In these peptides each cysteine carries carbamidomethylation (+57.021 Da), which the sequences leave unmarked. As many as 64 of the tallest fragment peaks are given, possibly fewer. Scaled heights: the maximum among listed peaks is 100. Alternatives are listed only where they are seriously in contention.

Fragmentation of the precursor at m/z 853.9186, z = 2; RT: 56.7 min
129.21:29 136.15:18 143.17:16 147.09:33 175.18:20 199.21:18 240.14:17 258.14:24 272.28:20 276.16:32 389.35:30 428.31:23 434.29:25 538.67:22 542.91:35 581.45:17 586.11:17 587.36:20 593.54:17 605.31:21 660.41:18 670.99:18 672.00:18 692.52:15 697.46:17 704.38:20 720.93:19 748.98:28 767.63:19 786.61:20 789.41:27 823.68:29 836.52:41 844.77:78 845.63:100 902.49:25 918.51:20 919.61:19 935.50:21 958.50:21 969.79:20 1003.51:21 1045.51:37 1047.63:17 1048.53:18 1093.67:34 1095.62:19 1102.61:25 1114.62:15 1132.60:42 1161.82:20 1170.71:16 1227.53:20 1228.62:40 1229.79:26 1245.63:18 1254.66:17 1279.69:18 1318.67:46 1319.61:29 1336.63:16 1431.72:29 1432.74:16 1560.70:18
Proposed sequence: [Acetyl]-RNDTMELTVTDIEK - 65%
Precursor neutral mass: 1705.823 Da
Ion assignments: 844.77 (precursor-H2O++), 1318.67 (b_11), 147.09 (y_1), 276.16 (y_2), 389.35 (y_3), 1319.61 (b_11 isotope), 129.21 (y_1-H2O), 1431.72 (b_12), 789.41 (b_6), 902.49 (b_7), 1102.61 (b_9), 258.14 (y_2-H2O), 428.31 (b_3), 1003.51 (b_8), 605.31 (y_5), 587.36 (y_5-H2O), 704.38 (y_6), 918.51 (y_8), 1560.70 (b_13), 1279.69 (y_11), 660.41 (b_5), 199.21 (b_1), 1047.63 (y_9), 1432.74 (b_12 isotope)

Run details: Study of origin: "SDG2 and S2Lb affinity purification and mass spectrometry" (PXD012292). Sample source (organism): Arabidopsis thaliana. Affinity purification-mass spectrometry was used to identify proteins interacting with the Arabidopsis histone H3K4 methyltransferase SDG2 and the COMPASS-like subunit S2Lb. Immunoprecipitates from myc-SDG2 and S2Lb-GFP expressing seedlings were compared with wild-type seedling controls across biological replicates. Experimental condition: material: seedlings; time: 10 days old. The digest was prepared with trypsin. MS/MS acquired on Orbitrap Fusion. Fragments were measured at unit resolution, so match them within 0.5 m/z.